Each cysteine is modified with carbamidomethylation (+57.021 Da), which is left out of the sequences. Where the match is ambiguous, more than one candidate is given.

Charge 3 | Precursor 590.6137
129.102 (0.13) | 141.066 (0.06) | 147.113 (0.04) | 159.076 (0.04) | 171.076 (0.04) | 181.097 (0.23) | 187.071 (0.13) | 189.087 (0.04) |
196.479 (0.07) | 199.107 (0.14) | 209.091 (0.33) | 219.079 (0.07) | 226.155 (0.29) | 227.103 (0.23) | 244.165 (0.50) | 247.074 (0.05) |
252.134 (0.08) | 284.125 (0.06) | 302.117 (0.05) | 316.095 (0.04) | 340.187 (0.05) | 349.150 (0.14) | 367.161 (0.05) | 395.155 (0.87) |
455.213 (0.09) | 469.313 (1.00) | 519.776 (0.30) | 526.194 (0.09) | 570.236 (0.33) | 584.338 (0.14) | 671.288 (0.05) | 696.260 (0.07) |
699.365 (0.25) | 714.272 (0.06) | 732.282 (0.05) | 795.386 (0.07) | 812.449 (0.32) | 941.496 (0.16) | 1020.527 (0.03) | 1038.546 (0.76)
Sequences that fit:
  EPADMSTPELDDPKPK, 0.99
Calculated monoisotopic mass: 1768.8189 Da; Bonds covered: 9 of 15; From protein: Histone-binding protein RBBP4-like N-terminal domain-containing protein (SMACR_06531, A0A8S8ZW92); Organism: Sordaria macrospora; Precursor neutral mass: 1768.819 Da
Matched peaks: 147.113 (y1), 244.165 (y2), 469.313 (y4), 584.338 (y5), 699.365 (y6), 812.449 (y7), 941.496 (y8), 1038.546 (y9), 519.776 (y9²⁺), 227.103 (b2), 732.282 (b7), 129.102 (y1-H2O), 226.155 (y2-H2O), 1020.527 (y9-H2O), 209.091 (b2-H2O), 395.155 (b4-H2O), 526.194 (b5-H2O), 714.272 (b7-H2O), 199.107 (a2), 159.076 (int AD-CO), 171.076 (int ST-H2O), 187.071 (int AD), 189.087 (int ST), 219.079 (int MS), 247.074 (int DM), 284.125 (int PAD), 340.187 (int PEL), 455.213 (int PELD), 570.236 (int PELDD)

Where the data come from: Sample: Sordaria macrospora. Protease: trypsin.